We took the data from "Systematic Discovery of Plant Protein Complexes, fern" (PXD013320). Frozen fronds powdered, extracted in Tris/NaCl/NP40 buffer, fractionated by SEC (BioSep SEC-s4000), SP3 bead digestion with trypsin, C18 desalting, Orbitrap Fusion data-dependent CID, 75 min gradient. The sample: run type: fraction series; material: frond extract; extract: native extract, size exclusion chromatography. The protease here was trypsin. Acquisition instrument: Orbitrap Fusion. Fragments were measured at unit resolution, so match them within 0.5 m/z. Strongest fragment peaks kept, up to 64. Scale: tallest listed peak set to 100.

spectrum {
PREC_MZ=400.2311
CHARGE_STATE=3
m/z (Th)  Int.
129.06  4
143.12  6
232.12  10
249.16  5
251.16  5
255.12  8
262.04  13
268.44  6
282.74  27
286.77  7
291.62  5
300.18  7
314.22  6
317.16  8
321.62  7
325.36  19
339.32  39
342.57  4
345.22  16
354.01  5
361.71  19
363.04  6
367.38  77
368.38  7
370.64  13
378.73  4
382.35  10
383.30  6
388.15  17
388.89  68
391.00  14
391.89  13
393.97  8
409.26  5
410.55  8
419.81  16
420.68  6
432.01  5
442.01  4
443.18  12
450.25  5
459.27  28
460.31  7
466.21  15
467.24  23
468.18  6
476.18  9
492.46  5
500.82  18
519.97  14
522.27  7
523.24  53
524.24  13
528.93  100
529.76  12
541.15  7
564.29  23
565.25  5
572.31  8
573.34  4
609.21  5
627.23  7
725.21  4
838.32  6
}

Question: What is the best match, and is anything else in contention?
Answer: AAGKDPSLAALGK
Confidence: confident, 99%

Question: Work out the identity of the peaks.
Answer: 129.06 y1-H2O, 143.12 b2, 286.77 y6²⁺, 314.22 b7²⁺, 317.16 y3, 361.71 b8-H2O²⁺, 378.73 y8²⁺, 388.15 y4, 443.18 b5, 459.27 y5, 460.31 y5 iso1, 519.97 y11-H2O²⁺, 522.27 b6-H2O, 528.93 y11²⁺, 564.29 y12²⁺, 572.31 y6, 627.23 b7

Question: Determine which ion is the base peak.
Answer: That's y11²⁺ at m/z 528.93, in other words the last 11 residues (GKDPSLAALGK), charge 2+.

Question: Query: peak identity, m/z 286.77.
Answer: What appears at m/z 286.77 is y6²⁺, namely the last 6 residues (LAALGK), charge 2+.

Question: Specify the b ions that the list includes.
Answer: b2, b5 and b7.